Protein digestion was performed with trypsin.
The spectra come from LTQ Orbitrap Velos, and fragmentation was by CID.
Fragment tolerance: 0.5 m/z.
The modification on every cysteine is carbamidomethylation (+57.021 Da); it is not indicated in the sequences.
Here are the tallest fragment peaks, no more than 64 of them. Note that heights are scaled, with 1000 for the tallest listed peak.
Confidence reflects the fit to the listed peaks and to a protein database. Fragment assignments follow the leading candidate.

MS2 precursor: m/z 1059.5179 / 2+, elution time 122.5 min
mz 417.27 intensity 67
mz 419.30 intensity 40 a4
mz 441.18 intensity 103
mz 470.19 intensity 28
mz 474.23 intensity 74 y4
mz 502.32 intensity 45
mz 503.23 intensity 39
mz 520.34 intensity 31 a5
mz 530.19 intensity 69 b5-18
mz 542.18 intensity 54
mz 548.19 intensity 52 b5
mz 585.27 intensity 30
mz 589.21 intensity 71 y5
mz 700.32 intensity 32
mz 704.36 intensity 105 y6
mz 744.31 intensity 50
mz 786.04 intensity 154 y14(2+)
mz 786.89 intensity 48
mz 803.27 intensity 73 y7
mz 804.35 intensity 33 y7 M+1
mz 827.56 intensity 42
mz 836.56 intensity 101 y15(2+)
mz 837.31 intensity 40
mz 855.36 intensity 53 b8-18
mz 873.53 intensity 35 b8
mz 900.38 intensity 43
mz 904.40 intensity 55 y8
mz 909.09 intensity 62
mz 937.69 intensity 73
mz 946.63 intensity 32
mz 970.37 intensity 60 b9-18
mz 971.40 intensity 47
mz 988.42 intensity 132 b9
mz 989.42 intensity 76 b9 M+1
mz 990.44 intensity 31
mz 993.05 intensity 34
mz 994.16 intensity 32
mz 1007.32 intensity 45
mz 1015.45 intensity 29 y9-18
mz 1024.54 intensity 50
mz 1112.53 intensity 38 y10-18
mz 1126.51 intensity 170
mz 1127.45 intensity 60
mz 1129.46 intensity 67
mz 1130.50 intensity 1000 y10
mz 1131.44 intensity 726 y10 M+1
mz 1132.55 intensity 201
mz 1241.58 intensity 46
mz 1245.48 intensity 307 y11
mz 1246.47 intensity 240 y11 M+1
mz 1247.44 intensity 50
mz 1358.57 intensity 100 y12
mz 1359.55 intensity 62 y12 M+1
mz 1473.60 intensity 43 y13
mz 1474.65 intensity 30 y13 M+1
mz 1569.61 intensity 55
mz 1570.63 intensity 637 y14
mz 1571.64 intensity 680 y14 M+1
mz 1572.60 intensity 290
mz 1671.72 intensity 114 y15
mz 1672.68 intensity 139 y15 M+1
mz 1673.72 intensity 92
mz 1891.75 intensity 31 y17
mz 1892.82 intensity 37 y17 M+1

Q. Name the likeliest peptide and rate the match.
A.
1. IIGYTPDLDPETVDDAFAR(+10) [very strong, 99%]

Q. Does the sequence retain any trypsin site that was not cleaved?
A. None present.

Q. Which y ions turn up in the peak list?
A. y4, y5, y6, y7, y8, y10, y11, y12, y13, y14, y15 and y17.

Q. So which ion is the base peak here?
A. m/z 1130.50 corresponds to y10, i.e. the last 10 residues (PETVDDAFAR), charge 1+.

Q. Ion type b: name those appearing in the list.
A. b5, b8 and b9.